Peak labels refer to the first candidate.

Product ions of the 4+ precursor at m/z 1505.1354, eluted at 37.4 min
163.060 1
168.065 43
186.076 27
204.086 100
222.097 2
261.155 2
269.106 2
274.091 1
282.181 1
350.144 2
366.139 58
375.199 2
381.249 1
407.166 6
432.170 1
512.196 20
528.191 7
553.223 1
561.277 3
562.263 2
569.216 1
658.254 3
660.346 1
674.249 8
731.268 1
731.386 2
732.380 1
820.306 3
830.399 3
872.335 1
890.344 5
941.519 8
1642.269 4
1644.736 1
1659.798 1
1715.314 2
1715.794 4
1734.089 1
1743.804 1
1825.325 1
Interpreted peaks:
y3 +GGK: 261.155
y4 +N: 375.199
y5 +W: 561.277
y6 +V: 660.346
y7 +A: 731.386
y9 +PI: 941.519
b2 +MH: 269.106
b3 +Y: 432.170
b7: 890.344
b7-18: 872.335
HexNAc-2H2O: 168.065
HexNAc-H2O: 186.076
HexNAc: 204.086
NeuAc-H2O: 274.091
HexHexNAc: 366.139
HexHexNAcFuc: 512.196
Hex2HexNAc: 528.191
Y1^2+: 1642.269
Y2^2+: 1743.804
internal PIA: 282.181
internal VPIA: 381.249
Matches:
1) MHYDQSQPPYYNVTAMNVPIAVWNGGK, glycosylated (about 2936 Da of glycan, composition uncertain), taking the precursor as the M+1 isotope peak - 0.90

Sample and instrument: Proteolytic enzyme: trypsin. Ions fragmented via HCD.